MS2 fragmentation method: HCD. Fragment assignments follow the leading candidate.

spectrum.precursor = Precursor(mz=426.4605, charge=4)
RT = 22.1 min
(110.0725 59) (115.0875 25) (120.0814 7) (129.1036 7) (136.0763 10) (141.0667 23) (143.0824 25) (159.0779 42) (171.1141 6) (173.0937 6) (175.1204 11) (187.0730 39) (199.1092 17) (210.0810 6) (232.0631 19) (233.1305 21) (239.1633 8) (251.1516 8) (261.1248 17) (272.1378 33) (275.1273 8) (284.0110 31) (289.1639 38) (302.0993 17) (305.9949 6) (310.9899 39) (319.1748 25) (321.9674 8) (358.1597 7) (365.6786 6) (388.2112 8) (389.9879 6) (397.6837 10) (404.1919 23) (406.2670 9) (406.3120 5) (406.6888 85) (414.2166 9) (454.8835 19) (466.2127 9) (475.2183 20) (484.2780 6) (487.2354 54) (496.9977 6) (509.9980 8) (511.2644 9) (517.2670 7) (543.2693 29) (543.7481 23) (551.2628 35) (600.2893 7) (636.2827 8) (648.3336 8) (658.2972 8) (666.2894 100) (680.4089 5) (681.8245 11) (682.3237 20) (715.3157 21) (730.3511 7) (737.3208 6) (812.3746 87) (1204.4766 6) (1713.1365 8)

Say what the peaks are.
110.07: imm(H); 115.09: a2; 136.08: imm(Y); 143.08: b2; 171.11: internal TP-CO; 173.09: internal AT; 175.12: y1; 199.11: internal TP; 233.13: internal PY-CO; 251.15: internal LH; 261.12: internal PY; 272.14: y5^2; 275.13: internal HH; 319.17: y3; 358.16: y7^2; 365.68: y13^4; 388.21: internal LHH; 397.68: y8-H2O^2; 406.69: y8^2; 414.22: internal YLH; 454.88: y12^3; 466.21: y9-H2O^2; 475.22: y9^2; 487.24: y13^3; 543.27: y5; 543.75: y10^2; 600.29: y11^2; 648.33: internal PYLHH; 658.30: y6; 681.82: y12^2; 715.32: y7; 730.35: y13^2; 812.37: y8

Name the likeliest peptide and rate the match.
  AATPYLHHPGDSHSGR (confidence 99%)